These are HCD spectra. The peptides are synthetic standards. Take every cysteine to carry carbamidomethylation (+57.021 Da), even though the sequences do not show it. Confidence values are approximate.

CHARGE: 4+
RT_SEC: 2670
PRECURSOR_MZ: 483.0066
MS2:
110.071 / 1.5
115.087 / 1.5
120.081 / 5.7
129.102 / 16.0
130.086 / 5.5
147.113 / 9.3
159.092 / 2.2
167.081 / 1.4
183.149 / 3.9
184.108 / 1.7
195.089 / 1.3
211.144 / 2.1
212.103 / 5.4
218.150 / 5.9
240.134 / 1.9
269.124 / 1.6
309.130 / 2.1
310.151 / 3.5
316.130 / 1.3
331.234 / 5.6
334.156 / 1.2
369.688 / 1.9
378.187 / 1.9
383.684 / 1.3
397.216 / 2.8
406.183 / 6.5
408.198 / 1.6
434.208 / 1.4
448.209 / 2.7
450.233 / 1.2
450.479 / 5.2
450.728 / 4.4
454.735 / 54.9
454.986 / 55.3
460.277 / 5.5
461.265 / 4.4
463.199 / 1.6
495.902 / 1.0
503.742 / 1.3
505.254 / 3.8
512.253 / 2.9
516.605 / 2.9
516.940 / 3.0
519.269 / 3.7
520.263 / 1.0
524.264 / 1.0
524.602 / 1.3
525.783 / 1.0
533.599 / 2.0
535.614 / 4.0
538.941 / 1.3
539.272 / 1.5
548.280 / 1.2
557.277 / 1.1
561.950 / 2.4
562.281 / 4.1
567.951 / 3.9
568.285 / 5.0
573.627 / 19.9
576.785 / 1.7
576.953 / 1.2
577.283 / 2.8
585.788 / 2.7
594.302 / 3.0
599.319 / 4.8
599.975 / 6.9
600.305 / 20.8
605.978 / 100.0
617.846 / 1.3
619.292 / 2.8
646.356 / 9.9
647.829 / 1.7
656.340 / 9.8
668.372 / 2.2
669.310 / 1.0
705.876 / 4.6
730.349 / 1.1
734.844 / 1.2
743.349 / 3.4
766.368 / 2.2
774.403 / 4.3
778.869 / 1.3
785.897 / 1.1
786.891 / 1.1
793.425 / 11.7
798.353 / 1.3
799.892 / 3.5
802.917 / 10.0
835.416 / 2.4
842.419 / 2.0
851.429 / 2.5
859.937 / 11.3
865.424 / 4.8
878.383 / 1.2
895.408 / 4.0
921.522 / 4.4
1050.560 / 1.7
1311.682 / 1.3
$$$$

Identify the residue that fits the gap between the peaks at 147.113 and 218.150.
Measured gap 71.037 versus residue mass 71.037: a match to alanine (A).

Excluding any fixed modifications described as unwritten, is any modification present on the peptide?
No, none to report.

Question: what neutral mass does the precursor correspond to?
The calculation (m/z − 1.00728) × 4 returns 1927.997 Da.

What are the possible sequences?
LPNGHVNFEKFWELAK
Confidence: very high

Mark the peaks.
147.113 y1+ | 218.150 y2+ | 331.234 y3+ | 460.277 y4+ | 646.356 y5+ | 793.425 y6+ | 397.216 y6++ | 921.522 y7+ | 461.265 y7++ | 1050.560 y8+ | 525.783 y8++ | 599.319 y9++ | 1311.682 y10+ | 656.340 y10++ | 705.876 y11++ | 774.403 y12++ | 516.605 y12+++ | 802.917 y13++ | 535.614 y13+++ | 859.937 y14++ | 573.627 y14+++ | 605.978 y15+++ | 454.735 y15++++ | 211.144 b2+ | 519.269 b5+ | 799.892 b13++ | 533.599 b13+++ | 129.102 y1-H2O+ | 130.086 y1-NH3+ | 647.829 y10-NH3++ | 851.429 y14-NH3++ | 183.149 a2+ | 184.108 int PN-CO | 195.089 int GH | 212.103 int PN | 269.124 int PNG | 309.130 int NGH | 316.130 int WE | 334.156 int FW | 406.183 int PNGH | 408.198 int NGHV | 463.199 int FWE | 505.254 int PNGHV | 619.292 int PNGHVN | 110.071 imm(H) | 120.081 imm(F) | 159.092 imm(W) | 454.986 y15++++ 13C | 516.940 y12+++ 13C